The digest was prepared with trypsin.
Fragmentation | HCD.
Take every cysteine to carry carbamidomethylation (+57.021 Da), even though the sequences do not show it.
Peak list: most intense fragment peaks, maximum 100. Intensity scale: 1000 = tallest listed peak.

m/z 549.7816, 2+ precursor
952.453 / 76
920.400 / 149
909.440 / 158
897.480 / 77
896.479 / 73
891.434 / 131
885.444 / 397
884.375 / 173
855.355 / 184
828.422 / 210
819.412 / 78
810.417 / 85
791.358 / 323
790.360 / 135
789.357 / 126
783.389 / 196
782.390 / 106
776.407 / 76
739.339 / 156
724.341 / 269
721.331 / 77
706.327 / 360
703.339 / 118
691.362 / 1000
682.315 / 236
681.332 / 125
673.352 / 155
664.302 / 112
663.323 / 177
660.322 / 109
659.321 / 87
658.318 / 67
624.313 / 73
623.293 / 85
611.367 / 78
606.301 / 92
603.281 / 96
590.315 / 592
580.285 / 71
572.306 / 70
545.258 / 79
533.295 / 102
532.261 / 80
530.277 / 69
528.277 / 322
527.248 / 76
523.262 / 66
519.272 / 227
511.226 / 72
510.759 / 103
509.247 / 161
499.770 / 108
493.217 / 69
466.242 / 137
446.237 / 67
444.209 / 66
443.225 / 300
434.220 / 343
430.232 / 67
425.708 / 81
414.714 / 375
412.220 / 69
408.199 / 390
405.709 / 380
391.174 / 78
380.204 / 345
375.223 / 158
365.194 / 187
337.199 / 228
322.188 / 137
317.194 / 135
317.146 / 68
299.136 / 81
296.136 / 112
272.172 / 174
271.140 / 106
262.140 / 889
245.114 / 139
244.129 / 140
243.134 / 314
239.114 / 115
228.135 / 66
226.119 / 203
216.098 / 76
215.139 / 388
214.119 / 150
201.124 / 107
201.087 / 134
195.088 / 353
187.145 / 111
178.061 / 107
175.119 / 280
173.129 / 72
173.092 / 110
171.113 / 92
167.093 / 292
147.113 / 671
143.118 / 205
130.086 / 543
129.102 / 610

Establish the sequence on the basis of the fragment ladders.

With m/z 549.7816 and charge 2+, the precursor has a neutral mass of 1097.549 Da.

Reading from the C-terminal end, the y series starts at water plus a proton (19.018):
y1 147.113: +128.095 = K
y2 262.140: +115.027 = D
y3 375.223: +113.083 = L/I
y5 533.295: +158.072 = maybe A + S, or G + T; order not shown
y6 590.315: +57.020 = G
y7 691.362: +101.047 = T
y8 828.422: +137.060 = H
y9 885.444: +57.022 = G
From the last y ion to the whole peptide (MH+): 213.11 = maybe G + R, or N + V; order not shown

The b series goes from the N-terminus, and its starting value is a proton (1.007):
b2 214.119: +213.112 = maybe G + R, or N + V; order not shown
b3 271.140: +57.021 = G
b4 408.199: +137.059 = H
b5 509.247: +101.048 = T
b? 623.293: +114.046 = perhaps N, or G + G
b? 724.341: +101.048 = T
b? 952.453: +228.112 = maybe D + L/I, or E + V, or M + P; order not shown
Last b -> MH+ - H2O (whole peptide): 128.09 = K

Between the cleavages of b 623.293 and y 533.295, by the precursor mass: 57.02 = G

What the steps support is (213.112 Da)GHTGGTLDK; they leave the rest open. Each L may be isoleucine.

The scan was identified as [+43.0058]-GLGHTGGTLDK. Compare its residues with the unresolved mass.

[+43.0058]-GL accounts for the 213.112 gap (calc. 213.111).
Whole peptide: calculated 1097.547 Da, measured 1097.549.

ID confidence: 0.99
Marked peaks: 691.362 is y7 | 262.140 is y2 | 147.113 is y1 | 129.102 is y1-H2O | 590.315 is y6 | 130.086 is y1-NH3 | 885.444 is y9 | 408.199 is b4 | 215.139 is int(TL) | 405.709 is y8-H2O²⁺ | 414.714 is y8²⁺ | 706.327 is b8-H2O | 195.088 is int(GH) | 380.204 is a4 | 434.220 is y9-H2O²⁺ | 443.225 is y9²⁺ | 167.093 is int(GH-CO) | 724.341 is b8 | 828.422 is y8 | 143.118 is int(LG-CO) | 509.247 is b5 | 375.223 is y3 | 673.352 is y7-H2O | 214.119 is b2 | 244.129 is y2-H2O | 245.114 is y2-NH3 | 239.114 is int(HT) | 296.136 is int(GHT) | 187.145 is int(TL-CO) | 499.770 is y10²⁺ | 271.140 is b3 | 533.295 is y5 | 171.113 is int(LG) | 623.293 is b7 | 810.417 is y8-H2O | 819.412 is b9-H2O | 216.098 is int(TGG) | 952.453 is b10 | 572.306 is y6-H2O | 317.146 is int(TGGT)